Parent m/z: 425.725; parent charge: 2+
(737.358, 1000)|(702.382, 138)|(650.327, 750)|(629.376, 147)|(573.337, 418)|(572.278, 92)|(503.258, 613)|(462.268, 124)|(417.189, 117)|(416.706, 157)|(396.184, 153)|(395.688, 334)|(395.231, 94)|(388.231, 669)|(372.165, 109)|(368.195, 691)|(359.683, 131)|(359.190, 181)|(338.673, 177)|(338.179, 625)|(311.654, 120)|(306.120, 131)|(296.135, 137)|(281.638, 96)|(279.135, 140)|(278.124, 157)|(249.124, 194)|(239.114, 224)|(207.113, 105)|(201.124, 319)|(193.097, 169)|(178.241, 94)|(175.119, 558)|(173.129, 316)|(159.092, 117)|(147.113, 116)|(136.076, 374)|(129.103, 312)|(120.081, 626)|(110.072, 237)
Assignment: ISFDNVR
Estimated confidence: near certain, 99%
Elemental formula: C37H59N11O12; Bond coverage: 5 of 6; Species: Moorella thermoacetica; Termini: one end was not made by the enzyme; Order not fixed by the main ion series: N5-V6
Annotated peaks:
(737.358, 1000) = y6|(702.382, 138) = ?|(650.327, 750) = y5|(629.376, 147) = ?|(573.337, 418) = ?|(572.278, 92) = ?|(503.258, 613) = y4|(462.268, 124) = ?|(417.189, 117) = ?|(416.706, 157) = ?|(396.184, 153) = ?|(395.688, 334) = ?|(395.231, 94) = ?|(388.231, 669) = y3|(372.165, 109) = ?|(368.195, 691) = ?|(359.683, 131) = ?|(359.190, 181) = ?|(338.673, 177) = ?|(338.179, 625) = ?|(311.654, 120) = ?|(306.120, 131) = ?|(296.135, 137) = ?|(281.638, 96) = ?|(279.135, 140) = ?|(278.124, 157) = ?|(249.124, 194) = ?|(239.114, 224) = ?|(207.113, 105) = ?|(201.124, 319) = b2|(193.097, 169) = ?|(178.241, 94) = ?|(175.119, 558) = y1|(173.129, 316) = a2|(159.092, 117) = ?|(147.113, 116) = ?|(136.076, 374) = ?|(129.103, 312) = ?|(120.081, 626) = immonium F|(110.072, 237) = ?

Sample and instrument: The sample was prepared from Moorella thermoacetica ATCC 39073. Recorded for this sample: strain: ATCC 39073. The proteins had been digested by trypsin. Mass spectrometer: Orbitrap Fusion Lumos. Fragmentation method: HCD.